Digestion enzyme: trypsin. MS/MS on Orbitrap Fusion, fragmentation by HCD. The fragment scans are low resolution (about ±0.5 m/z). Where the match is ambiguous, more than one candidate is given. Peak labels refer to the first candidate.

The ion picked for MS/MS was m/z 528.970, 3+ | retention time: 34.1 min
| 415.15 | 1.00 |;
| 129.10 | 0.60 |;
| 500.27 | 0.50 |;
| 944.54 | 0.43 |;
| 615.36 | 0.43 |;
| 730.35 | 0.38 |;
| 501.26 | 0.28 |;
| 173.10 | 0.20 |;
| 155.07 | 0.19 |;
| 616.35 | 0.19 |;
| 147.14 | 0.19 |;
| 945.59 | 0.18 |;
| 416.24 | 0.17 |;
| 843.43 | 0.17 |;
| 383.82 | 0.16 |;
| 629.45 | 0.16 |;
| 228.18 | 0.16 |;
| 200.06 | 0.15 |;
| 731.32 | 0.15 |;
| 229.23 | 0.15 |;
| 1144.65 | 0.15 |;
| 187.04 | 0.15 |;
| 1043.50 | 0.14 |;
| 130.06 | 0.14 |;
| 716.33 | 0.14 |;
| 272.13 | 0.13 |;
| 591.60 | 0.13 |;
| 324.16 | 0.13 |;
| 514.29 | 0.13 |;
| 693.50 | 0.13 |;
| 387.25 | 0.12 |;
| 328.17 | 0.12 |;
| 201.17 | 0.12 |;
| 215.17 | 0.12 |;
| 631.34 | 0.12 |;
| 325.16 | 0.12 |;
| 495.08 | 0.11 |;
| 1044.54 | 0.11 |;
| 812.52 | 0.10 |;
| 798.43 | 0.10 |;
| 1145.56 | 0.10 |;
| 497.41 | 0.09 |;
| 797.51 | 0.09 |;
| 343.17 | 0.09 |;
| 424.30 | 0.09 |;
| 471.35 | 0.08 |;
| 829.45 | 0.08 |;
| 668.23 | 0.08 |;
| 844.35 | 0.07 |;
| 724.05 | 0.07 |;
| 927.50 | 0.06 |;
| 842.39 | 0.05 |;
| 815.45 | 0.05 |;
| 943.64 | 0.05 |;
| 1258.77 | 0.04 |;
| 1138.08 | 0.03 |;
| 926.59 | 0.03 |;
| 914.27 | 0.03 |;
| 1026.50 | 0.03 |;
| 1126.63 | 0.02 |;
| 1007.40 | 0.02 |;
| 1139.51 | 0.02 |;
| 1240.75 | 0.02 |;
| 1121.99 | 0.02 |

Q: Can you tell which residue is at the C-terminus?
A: Residue: lysine (K).

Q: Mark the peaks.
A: b2 or y1-H2O at 129.10, y9 at 944.54, y6 at 615.36, y7 at 730.35, y6+i at 616.35, y1 at 147.14, y9+i at 945.59, y8 at 843.43, y12²⁺ at 629.45, y2-H2O at 228.18, b3 at 200.06, y7+i at 731.32, y11 at 1144.65, y10 at 1043.50, b12²⁺ or a7 at 514.29, y14²⁺ at 693.50, b5 at 328.17, y10+i at 1044.54, y11+i at 1145.56, y8+i at 844.35, y9-NH3 at 927.50, y9-H2O at 926.59, y10-NH3 at 1026.50, y11-H2O at 1126.63, y12-NH3 at 1240.75

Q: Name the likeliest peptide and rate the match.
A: AGAGALTVTIDGPSKVK, secure

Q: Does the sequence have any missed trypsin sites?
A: Number missed: 1, directly after K15.

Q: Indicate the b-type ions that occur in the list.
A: b3 and b5.